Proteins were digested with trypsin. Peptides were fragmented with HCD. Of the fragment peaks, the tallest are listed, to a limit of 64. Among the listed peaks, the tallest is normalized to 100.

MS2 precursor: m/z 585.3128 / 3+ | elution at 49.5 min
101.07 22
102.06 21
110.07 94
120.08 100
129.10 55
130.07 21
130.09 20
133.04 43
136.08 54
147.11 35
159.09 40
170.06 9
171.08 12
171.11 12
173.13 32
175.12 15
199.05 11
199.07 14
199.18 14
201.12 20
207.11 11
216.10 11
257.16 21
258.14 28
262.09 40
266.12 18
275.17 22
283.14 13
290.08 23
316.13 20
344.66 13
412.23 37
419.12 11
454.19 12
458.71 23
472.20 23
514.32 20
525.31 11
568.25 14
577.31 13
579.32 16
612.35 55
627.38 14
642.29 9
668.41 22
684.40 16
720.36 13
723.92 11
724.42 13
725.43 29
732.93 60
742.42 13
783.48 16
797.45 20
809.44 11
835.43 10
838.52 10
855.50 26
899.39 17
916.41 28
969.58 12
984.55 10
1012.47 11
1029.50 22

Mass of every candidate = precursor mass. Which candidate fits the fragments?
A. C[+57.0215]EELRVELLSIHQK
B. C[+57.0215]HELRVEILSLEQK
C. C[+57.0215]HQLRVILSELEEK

A
Counting the matched b and y ions gives 16 for A, 3 for B and 2 for C.

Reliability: 99%
Peak labels: 147.11 = y1, 275.17 = y2, 412.23 = y3, 525.31 = y4, 612.35 = y5, 725.43 = y6, 838.52 = y7, 668.41 = y11++, 732.93 = y12++, 797.45 = y13++, 290.08 = b2, 419.12 = b3, 344.66 = b5++, 916.41 = b7, 458.71 = b7++, 1029.50 = b8, 129.10 = y1-H2O, 130.09 = y1-NH3, 257.16 = y2-H2O, 258.14 = y2-NH3, 723.92 = y12-H2O++, 724.42 = y12-NH3++, 899.39 = b7-NH3, 1012.47 = b8-NH3, 133.04 = a1, 262.09 = a2, 173.13 = internal LS-CO, 201.12 = internal LS, 266.12 = internal HQ, 101.07 = immonium Q, 102.06 = immonium E, 110.07 = immonium H